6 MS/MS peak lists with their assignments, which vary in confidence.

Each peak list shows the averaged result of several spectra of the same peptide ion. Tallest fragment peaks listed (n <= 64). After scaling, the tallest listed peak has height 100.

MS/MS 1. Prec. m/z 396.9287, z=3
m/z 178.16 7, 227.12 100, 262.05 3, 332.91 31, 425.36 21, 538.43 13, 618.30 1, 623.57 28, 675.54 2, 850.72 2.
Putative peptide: LPEILIIHLK
Probability: 0.90
PTMs: none | Backbone bonds with an ion: 4 of 9
Annotation: 227.12 (b4 2+), 425.36 (y7 2+), 538.43 (y9 2+), 623.57 (y5)

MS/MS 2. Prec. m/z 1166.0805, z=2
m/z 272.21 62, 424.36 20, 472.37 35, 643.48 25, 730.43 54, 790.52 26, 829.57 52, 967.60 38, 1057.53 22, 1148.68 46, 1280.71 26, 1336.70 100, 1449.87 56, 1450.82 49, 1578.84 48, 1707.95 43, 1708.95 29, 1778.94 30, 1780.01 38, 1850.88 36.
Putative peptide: LPDGVAAEELGMEETFGLTVPR
Probability: 0.90
PTMs: none | Backbone bonds with an ion: 8 of 21
Annotation: 272.21 (y2), 472.37 (y4), 967.60 (a10), 1148.68 (y10), 1336.70 (y12), 1449.87 (y13), 1450.82 (y13 13C), 1578.84 (y14), 1707.95 (y15), 1708.95 (y15 13C), 1778.94 (y16), 1780.01 (y16 13C)

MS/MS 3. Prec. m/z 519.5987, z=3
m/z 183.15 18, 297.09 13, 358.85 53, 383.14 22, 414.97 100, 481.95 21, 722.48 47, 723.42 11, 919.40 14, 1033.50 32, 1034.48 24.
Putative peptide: LGTDHPIANHGEPAK
Probability: 0.60
Annotation: 297.09 (y3-H2O), 358.85 (b7-H2O 2+), 414.97 (b12 3+), 481.95 (y14 3+), 722.48 (y14 2+), 919.40 (b9), 1033.50 (y10), 1034.48 (y10 13C)

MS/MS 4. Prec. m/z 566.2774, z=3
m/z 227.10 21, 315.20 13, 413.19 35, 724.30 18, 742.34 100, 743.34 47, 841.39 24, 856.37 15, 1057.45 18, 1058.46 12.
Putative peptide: NPELWTDVLSEHEK
Probability: 0.90
PTMs: none | Backbone bonds with an ion: 5 of 13
Annotation: 315.20 (y5 2+), 413.19 (y3), 724.30 (b6-NH3 or y6-H2O), 742.34 (y6), 841.39 (y7), 856.37 (b7), 1057.45 (y9), 1058.46 (y9 13C)

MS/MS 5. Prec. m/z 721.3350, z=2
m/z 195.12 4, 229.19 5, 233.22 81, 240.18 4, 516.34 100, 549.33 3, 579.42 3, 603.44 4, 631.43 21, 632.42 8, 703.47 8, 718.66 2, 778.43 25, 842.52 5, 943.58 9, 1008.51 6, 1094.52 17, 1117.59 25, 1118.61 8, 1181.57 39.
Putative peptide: LFSSTQM(ox)DPNTGK
Probability: 0.90
PTMs: oxidation on M7 | Backbone bonds with an ion: 5 of 12
Annotation: 233.22 (a2), 516.34 (y5), 631.43 (y6), 632.42 (y6 13C), 778.43 (y7), 1094.52 (y10), 1181.57 (y11)

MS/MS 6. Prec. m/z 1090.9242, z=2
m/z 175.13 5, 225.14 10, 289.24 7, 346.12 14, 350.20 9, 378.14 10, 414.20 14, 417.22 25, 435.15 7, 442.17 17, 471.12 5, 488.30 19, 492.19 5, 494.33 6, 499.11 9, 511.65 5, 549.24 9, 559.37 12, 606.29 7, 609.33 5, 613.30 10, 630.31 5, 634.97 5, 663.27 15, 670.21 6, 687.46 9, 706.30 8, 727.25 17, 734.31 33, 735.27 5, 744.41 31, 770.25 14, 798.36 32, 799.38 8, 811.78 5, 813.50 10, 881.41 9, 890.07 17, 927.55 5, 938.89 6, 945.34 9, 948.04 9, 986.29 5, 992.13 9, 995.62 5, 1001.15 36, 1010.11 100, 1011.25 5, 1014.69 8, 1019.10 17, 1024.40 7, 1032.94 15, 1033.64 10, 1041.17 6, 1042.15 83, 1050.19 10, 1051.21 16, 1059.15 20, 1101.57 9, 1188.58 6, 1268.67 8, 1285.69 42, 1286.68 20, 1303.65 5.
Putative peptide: (ac)-M(ox)DHGGGGGAPSS(ph)SNSGGAAAAGGGR
Probability: 0.45
Other contenders: (ac)-M(ox)DHGGGGGAPSSSNS(ph)GGAAAAGGGR (0.25); (ac)-M(ox)DHGGGGGAPSSS(ph)NSGGAAAAGGGR (0.25); (ac)-M(ox)DHGGGGGAPS(ph)SSNSGGAAAAGGGR (0.05)
Annotation (best match): 175.13 (y1), 289.24 (y3), 346.12 (y4), 414.20 (a3), 417.22 (y5), 442.17 (b3), 488.30 (y6), 499.11 (b4), 559.37 (y7), 613.30 (b6 or y8-NH3), 630.31 (y8), 634.97 (y15-H2O 2+), 687.46 (y9), 727.25 (b8), 744.41 (y10), 770.25 (a9), 798.36 (b9), 799.38 (b9 13C), 811.78 (b18 2+), 813.50 (y20 2+ or y11-H2O), 890.07 (y23-H3PO4 2+), 927.55 (y12-H2O), 938.89 (y23 2+), 945.34 (y12), 1042.15 (prec-H3PO4 2+), 1101.57 (y14-H3PO4), 1188.58 (y15-H3PO4), 1268.67 (y15-H2O), 1285.69 (y16-H3PO4)

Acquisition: Species sampled: Zea mays. Fragmentation | HCD. Fragment m/z values are accurate only to about 0.5.